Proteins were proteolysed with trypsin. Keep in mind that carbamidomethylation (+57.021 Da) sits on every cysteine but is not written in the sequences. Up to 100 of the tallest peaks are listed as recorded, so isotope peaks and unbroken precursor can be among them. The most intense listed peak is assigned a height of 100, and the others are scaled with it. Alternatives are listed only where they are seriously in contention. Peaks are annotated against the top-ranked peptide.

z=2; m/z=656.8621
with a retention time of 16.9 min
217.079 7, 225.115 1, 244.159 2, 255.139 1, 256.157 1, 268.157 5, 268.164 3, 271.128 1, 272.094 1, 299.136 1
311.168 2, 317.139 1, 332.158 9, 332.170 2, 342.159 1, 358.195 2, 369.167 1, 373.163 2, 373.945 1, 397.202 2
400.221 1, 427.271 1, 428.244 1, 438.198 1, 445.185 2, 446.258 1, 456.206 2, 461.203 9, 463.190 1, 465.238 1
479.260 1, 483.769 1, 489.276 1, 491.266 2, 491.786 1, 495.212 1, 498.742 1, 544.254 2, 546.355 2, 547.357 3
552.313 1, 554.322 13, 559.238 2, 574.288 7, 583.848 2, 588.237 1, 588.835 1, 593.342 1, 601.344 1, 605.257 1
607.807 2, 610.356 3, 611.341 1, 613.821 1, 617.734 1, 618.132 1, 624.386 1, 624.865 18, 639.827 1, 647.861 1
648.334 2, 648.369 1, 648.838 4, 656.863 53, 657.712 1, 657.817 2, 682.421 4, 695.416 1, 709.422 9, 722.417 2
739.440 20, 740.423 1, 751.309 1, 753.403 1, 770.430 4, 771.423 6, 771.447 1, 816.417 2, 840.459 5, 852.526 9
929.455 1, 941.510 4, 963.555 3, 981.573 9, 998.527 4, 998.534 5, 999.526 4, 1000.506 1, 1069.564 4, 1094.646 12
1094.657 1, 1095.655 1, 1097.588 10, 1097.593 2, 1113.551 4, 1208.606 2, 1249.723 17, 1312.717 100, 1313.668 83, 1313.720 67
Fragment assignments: precursor = 1312.717; precursor isotope = 1313.720; precursor++ = 656.863; y7 = 739.440; precursor-CH4SO++ = 624.865; y5 = 554.322; y9 = 981.573; b4 = 461.203; b3 = 332.158; y8 = 852.526; b5 = 574.288; b10 = 1069.564; y6 = 682.421; b3-CH4SO = 268.164; y9-H2O = 963.555; y7-NH3 = 722.417; y10 = 1094.657; y10 isotope = 1095.655; precursor-H2O++ = 647.861
Possible peptides:
1. M[Oxidation]AIELGKPVNPK - 0.99
Modifications: oxidation on M1; Theoretical neutral mass: 1311.7221 Da; Matched intensity: 54%; Bonds covered: 7 of 11; Order not shown by the fragments: M1-A2, P8-N10, P11-K12